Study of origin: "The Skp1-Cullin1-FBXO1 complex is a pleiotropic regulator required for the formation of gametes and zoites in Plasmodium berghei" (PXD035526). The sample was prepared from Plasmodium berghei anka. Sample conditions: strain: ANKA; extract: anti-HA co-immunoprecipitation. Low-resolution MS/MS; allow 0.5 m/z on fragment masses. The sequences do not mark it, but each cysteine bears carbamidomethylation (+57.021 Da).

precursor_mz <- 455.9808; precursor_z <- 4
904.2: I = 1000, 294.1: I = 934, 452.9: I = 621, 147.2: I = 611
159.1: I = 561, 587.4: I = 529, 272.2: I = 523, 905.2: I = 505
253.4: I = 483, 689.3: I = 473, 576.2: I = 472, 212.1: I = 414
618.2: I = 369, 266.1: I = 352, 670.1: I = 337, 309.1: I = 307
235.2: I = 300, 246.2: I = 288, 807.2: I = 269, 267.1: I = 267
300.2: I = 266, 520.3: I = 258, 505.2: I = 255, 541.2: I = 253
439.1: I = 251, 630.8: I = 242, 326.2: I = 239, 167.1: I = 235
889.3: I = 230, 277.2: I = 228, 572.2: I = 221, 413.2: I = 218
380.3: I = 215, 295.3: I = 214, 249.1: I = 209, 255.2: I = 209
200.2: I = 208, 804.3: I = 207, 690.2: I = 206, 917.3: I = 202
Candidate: RHPNLWIPHECSFK
Certainty: confident
Also possible: none
PTMs: only the fixed ones; Cleavages seen: 9 of 13; Order not shown by the fragments: R1-N4, C11-S12
Peak annotations:
147.2: y1
159.1: W immonium
253.4: b4 2+
266.1: a2
277.2: b2-NH3 or y2-NH3
294.1: y2
452.9: y7 2+
505.2: b4
541.2: y4
576.2: b9 2+
618.2: b5
670.1: y5
804.3: b6
807.2: y6
904.2: y7
905.2: y7 13C
917.3: b7